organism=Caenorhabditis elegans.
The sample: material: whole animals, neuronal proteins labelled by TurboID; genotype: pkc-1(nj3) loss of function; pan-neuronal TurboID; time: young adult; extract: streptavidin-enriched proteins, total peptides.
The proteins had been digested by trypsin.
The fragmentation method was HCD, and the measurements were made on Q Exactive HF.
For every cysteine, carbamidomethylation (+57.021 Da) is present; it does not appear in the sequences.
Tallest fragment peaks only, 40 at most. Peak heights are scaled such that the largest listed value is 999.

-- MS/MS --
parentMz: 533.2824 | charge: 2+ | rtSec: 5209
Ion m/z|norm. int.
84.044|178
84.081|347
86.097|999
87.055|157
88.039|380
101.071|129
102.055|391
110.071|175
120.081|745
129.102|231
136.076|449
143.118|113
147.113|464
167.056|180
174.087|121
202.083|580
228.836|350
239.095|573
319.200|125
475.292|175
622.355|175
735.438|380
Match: NSELFGVATK
P(correct): 99%
Alternative assignments: none
Chemical formula: C47H76N12O16
Matched intensity: 68%
Taxon: Caenorhabditis elegans
Measured neutral mass: 1064.550 Da
Order not shown by the fragments: N1-S2, G6-V7, A8-T9
Ions assigned: 147.113 y1, 319.200 y3, 475.292 y5, 622.355 y6, 735.438 y7, 202.083 b2, 129.102 y1-H2O, 87.055 a1, 174.087 a2, 84.044 immonium E-H2O, 84.081 immonium K-NH3, 86.097 immonium L/I, 102.055 immonium E, 120.081 immonium F